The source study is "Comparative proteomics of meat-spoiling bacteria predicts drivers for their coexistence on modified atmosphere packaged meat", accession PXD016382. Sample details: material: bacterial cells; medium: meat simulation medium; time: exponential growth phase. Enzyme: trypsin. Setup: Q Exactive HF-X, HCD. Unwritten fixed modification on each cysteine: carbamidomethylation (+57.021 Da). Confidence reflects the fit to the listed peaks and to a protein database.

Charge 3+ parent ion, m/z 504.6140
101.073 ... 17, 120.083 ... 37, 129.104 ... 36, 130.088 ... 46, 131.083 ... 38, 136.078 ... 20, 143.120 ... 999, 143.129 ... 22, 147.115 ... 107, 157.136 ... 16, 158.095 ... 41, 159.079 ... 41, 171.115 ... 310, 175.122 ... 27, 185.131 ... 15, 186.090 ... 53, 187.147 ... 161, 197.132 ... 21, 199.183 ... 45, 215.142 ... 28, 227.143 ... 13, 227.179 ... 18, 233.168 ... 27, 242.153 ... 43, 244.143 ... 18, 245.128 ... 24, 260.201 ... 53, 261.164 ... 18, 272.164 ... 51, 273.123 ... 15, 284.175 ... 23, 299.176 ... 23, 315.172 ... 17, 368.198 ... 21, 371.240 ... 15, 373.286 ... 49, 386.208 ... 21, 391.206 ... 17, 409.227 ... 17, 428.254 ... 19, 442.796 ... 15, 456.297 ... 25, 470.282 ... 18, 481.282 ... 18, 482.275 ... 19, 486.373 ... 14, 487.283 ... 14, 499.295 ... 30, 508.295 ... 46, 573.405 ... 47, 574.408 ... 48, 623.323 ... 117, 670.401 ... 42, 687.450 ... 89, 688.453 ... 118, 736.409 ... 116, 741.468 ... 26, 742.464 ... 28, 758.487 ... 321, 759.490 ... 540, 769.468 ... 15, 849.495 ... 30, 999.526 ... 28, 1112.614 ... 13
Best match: TINALDDVSLSVHK
Certainty: probable, 90%
Formula: C65H110N18O23
Precursor error: +13.9 ppm
Intensity explained: 12%
Bonds covered: 8 of 13
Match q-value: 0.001
Protein: Methionine ABC transporter ATP-binding protein (CNY62_04400, A0A1D2L3V2)
Protein positions: 17-30
Measured neutral mass: 1510.820 Da
Ions assigned: [(187.15, "a2"), (147.12, "y1"), (130.09, "y1-NH3"), (670.40, "y6"), (129.10, "y1-H2O"), (999.53, "y9"), (215.14, "b2"), (284.18, "y2"), (197.13, "b2-H2O"), (470.28, "y4"), (769.47, "y7"), (1112.61, "y10")]
Probably co-isolated: SAIIDVYAR (2+, m/z 504.29): b2 159.08, y1 175.12, b3 272.16, y3 409.23, y4 508.30, y5 623.32, y6 736.41, y7 849.50